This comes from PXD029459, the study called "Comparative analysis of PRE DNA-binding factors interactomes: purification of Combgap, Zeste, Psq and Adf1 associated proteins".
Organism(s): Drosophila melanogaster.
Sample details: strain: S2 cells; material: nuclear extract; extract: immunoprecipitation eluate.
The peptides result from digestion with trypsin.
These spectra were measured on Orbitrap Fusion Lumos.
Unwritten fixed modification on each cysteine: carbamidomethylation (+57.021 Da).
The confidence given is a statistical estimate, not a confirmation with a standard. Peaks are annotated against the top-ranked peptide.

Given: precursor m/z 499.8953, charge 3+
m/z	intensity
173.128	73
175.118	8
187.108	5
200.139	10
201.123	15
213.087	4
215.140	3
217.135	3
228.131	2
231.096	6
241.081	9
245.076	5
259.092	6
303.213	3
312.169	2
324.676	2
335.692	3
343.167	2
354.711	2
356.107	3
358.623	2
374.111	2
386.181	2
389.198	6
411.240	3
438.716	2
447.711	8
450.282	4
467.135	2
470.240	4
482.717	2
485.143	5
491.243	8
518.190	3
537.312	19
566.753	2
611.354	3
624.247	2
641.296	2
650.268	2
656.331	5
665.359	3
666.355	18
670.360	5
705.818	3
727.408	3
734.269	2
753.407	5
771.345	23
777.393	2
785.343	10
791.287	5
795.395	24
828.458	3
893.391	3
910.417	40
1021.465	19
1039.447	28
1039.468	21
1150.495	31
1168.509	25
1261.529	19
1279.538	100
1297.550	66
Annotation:
175.118,y1
303.213,y2
450.282,y3
537.312,y4
666.355,y5
795.395,y6
910.417,y7
1039.468,y8
1168.509,y9
1297.550,y10
705.818,y11++
201.123,b2
324.676,y5-H2O++
777.393,y6-H2O
389.198,y6-H2O++
893.391,y7-NH3
1021.465,y8-H2O
1150.495,y9-H2O
1279.538,y10-H2O
173.128,a2
231.096,int EE-CO
241.081,int EE-H2O
245.076,int ED
259.092,int EE
Peptide call: SLEEEDEESFKR
Assignment confidence: 99%
Elemental formula: C62H96N16O27; Mass error: +0.7 ppm; Intensity explained: 72%; Bond coverage: 11 of 11; From protein: Large ribosomal subunit protein uL18 (RpL5, Q9W5R8); Residues the ladder does not order: none